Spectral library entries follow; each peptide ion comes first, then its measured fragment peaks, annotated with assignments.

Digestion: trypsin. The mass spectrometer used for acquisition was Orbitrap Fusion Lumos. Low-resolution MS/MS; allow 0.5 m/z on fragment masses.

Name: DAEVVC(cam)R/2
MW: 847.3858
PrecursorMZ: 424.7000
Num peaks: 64
100.20 3
110.11 4
113.09 6
117.17 6
120.10 5
129.20 22
130.13 8
136.05 6
139.96 5
141.03 22
147.08 10
157.21 4 y1-H2O
158.09 5 y1-NH3
159.04 100 a2
168.88 8
173.11 5
175.10 22 y1
183.18 23
184.08 8
186.20 4
187.17 70 b2
200.21 6
201.19 11
211.58 5
213.14 8
217.66 5
227.37 5
229.11 8
231.05 4
243.97 9
245.21 5
260.17 7
310.18 8
316.18 20 b3
318.26 30 y2-NH3
328.19 9
329.43 9
335.30 31 y2
347.08 9
374.16 9
392.12 9
396.27 7
407.51 6
417.00 12
434.25 98 y3
446.40 6
466.17 5
469.66 5
480.93 4
484.50 4
488.62 5
531.48 5
533.16 69 y4
540.58 5
553.08 9
588.58 4
609.36 5
610.42 8
618.36 6
644.23 19
645.19 9
662.28 59 y5
684.19 4
789.27 7
Certainty: 0.98